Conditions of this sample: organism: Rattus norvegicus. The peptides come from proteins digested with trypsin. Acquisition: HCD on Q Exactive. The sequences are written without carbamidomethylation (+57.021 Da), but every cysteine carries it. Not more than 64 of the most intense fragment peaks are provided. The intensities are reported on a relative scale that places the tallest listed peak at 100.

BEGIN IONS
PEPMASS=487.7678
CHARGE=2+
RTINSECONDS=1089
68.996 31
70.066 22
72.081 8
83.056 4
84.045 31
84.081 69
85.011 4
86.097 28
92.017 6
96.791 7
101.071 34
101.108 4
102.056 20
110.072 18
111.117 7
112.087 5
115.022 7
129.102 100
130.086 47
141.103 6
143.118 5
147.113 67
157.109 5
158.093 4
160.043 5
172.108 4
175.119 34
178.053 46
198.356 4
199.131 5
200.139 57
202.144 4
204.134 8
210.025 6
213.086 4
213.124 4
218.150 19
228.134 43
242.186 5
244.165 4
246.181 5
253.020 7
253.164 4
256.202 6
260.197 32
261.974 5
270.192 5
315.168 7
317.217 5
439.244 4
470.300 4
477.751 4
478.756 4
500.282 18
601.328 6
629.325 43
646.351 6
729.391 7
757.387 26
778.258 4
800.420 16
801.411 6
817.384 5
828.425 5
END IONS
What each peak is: imm E-H2O = 84.045, imm K-NH3 = 84.081, imm L/I = 86.097, imm Q = 101.071, imm K = 101.108, imm E = 102.056, imm R-NH3 = 112.087, y1-H2O = 129.102, y1-NH3 = 130.086, y1 = 147.113, y2-H2O = 200.139, y2 = 218.150, b2-NH3 = 253.164, b2 = 270.192, b5++ = 315.168, b4 = 500.282, a5 = 601.328, b5 = 629.325, a6 = 729.391, b6 = 757.387, y7-H2O = 800.420, b7 = 828.425
First choice: RLTEEQAK [probable, 95%]
Elemental formula: C40H71N13O15
Precursor mass error: +1.8 ppm
Matched intensity: 60%
Measured neutral mass: 973.521 Da
Order not fixed by the main ion series: R1-L2, T3-E4